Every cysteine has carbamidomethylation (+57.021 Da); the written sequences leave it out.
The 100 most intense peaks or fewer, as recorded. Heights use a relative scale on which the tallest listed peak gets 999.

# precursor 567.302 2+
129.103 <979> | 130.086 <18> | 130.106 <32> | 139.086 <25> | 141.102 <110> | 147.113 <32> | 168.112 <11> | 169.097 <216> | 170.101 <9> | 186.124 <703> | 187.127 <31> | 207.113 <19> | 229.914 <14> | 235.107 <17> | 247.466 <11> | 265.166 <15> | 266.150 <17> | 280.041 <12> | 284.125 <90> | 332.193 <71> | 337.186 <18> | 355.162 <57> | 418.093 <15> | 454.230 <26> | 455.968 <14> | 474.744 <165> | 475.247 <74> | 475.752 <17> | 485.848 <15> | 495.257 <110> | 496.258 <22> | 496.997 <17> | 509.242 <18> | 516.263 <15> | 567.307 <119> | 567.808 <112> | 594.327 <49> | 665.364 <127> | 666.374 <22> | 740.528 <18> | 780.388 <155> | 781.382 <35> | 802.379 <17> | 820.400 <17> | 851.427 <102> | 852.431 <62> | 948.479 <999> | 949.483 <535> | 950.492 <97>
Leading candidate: GKPADAVYGQK
ID confidence: 0.99
Chemical formula: C50H80N14O16; Monoisotopic mass: 1132.5877 Da; Cleavages seen: 8 of 10; Protein's organism: Homo sapiens
Annotated peaks: y1-H2O at 129.103; y1-NH3 at 130.086; y1-H2O+i at 130.106; y1 at 147.113; b2-H2O at 168.112; b2-NH3 at 169.097; b2-NH3+i at 170.101; b2 at 186.124; b2+i at 187.127; b3-H2O at 265.166; b3-NH3 at 266.150; int. PAD at 284.125; y3 at 332.193; b4-NH3 at 337.186; int. PADA at 355.162; int. PADAV at 454.230; y9^2 at 474.744; y9^2+i at 475.247; y9^2+2i at 475.752; y4 at 495.257; y4+i at 496.258; y5 at 594.327; y6 at 665.364; y6+i at 666.374; y7 at 780.388; y8 at 851.427; y8+i at 852.431; y9 at 948.479; y9+i at 949.483; y9+2i at 950.492

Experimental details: The material is from Homo sapiens. Fragmentation method: HCD.